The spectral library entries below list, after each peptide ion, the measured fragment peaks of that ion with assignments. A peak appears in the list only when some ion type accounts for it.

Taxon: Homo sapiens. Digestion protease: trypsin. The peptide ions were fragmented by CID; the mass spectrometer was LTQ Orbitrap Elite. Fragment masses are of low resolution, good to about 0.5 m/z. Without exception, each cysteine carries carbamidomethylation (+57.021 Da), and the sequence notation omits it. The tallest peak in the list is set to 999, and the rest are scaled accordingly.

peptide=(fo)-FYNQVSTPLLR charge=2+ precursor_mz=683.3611
(1192.67, 199) b10 13C
(1191.75, 339) b10
(1027.69, 83) y9
(965.64, 105) b8
(913.64, 109) y8
(850.40, 659) b7-H2O
(785.63, 545) y7
(767.49, 264) b6
(749.49, 103) b6-H2O
(686.61, 148) y6
(599.50, 314) y5
(595.89, 72) y10^2+
(582.35, 232) b4 13C
(581.28, 999) b4
(563.33, 356) b4-H2O
(498.42, 863) y4
(435.31, 168) b3-H2O
ID confidence: probable

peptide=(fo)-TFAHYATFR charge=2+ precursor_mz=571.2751
(865.42, 101) y7
(820.38, 48) b7
(795.54, 124) y6 13C
(794.42, 785) y6
(777.44, 37) y6-NH3
(719.47, 46) b6
(658.42, 320) y5 13C
(657.36, 999) y5
(648.30, 63) b5
(506.97, 100) y8^2+
(495.18, 98) y4 13C
(494.32, 599) y4
(486.23, 43) b4 13C
(485.29, 396) b4
(467.29, 39) b4-H2O
(457.28, 48) a4
(423.31, 88) y3
(397.87, 438) y6^2+
(329.24, 48) y5^2+
(322.22, 48) y2
(277.17, 197) b2
(259.17, 100) b2-H2O
ID confidence: probable

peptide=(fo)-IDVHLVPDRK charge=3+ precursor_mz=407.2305
(705.55, 182) b6
(606.44, 461) b5
(539.89, 438) y9^2+
(516.35, 97) y4 13C
(515.23, 999) y4
(433.12, 380) y7^2+
(418.26, 109) y3
(304.00, 49) b5^2+
(303.26, 59) y2
(294.70, 219) b5-H2O^2+
(147.10, 42) y1
ID confidence: probable